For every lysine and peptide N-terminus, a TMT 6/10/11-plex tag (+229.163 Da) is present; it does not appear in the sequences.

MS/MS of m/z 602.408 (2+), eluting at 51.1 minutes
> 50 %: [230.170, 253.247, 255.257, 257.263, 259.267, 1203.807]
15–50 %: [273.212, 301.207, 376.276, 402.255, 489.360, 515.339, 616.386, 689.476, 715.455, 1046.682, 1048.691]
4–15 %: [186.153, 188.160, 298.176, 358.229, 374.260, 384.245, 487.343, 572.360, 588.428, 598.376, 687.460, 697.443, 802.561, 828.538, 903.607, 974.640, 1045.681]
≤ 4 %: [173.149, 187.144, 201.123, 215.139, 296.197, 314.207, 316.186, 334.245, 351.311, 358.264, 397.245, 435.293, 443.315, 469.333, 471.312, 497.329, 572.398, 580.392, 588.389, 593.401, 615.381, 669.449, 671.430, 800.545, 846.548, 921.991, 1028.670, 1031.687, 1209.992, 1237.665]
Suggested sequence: ATLTVLK
Match probability: 0.99
Mods: only the fixed ones; Elemental formula: C50[13C]8H104N10[15N]2O14; Share of listed intensity explained: 52%; Bonds covered: 6 of 6; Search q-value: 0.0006; Order not shown by the fragments: none
Marked peaks:
ion	m/z
tag ion	230.170
a1	273.212
internal LTV-H2O	296.197
internal TLT-H2O	298.176
b1	301.207
internal LTV	314.207
internal TLT	316.186
y1-H2O	358.264
a2	374.260
y1	376.276
b2-H2O	384.245
b2	402.255
a3	487.343
y2	489.360
b3-H2O	497.329
b3	515.339
a4	588.389
y3	588.428
parent-H2O++	593.401
b4-H2O	598.376
b4	616.386
a5	687.460
y4	689.476
b5-H2O	697.443
b5	715.455
a6	800.545
y5	802.561
b6	828.538
y6	903.607
parent	1203.807

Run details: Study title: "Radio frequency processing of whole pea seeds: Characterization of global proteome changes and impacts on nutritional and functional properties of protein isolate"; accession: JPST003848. The material is from Lathyrus oleraceus subsp. oleraceus. Sample details: material: seed protein isolate. The digesting enzyme was trypsin. These spectra were measured on Q Exactive.